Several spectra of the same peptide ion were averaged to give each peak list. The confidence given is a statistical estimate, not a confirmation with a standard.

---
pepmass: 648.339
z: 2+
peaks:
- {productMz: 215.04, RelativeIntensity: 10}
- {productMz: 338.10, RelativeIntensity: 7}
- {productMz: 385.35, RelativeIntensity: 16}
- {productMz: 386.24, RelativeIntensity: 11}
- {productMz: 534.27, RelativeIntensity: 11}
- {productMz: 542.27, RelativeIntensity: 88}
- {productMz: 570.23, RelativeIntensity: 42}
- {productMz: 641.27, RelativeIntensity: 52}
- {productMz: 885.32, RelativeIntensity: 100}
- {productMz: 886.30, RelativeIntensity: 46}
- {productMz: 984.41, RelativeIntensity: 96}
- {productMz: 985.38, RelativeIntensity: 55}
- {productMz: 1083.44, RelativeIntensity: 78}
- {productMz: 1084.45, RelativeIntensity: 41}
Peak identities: 570.23 [y5] | 641.27 [y6] | 385.35 [y7^2] | 885.32 [y8] | 984.41 [y9] | 1083.44 [y10] | 542.27 [y10^2] | 215.04 [y2-NH3] | 886.30 [y8 iso1] | 985.38 [y9 iso1] | 1084.45 [y10 iso1]
Candidates, best first:
- LVVVDEAHNSGR [secure]
Modified residues: none
Molecular formula: C54H90N18O19
Calculated monoisotopic mass: 1294.6630 Da
Intensity explained: 95%
Bond coverage: 6 of 11
Residues whose order the peaks leave open: L1-V2, H8-R12

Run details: Sample source (organism): Zea mays. How were the ions fragmented? By HCD. Fragments were measured at unit resolution, so match them within 0.5 m/z.